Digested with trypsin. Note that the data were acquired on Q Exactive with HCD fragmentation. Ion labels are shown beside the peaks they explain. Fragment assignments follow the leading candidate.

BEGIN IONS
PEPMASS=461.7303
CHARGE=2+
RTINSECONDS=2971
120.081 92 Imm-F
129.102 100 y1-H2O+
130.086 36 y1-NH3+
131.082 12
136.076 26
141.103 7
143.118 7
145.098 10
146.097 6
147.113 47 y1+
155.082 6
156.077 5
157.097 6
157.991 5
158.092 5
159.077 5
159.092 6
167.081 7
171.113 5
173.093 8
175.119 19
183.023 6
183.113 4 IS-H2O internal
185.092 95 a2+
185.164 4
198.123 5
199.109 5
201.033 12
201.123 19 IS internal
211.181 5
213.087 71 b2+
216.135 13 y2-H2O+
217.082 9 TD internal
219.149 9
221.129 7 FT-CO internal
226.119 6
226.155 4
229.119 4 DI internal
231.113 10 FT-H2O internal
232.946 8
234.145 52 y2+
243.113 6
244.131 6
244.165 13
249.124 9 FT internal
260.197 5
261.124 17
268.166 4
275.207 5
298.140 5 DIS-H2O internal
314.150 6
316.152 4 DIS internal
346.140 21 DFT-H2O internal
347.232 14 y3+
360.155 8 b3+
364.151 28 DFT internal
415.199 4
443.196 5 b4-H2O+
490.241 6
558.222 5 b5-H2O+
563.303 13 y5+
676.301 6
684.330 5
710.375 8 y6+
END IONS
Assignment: [+26.0157]-ADFTDISK
Match confidence: high, 90%
PTMs: an acetaldehyde adduct on the N-terminus
Intensity explained: 70%
Cleavages seen: 5 of 7
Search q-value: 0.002
Neutral mass: 921.446 Da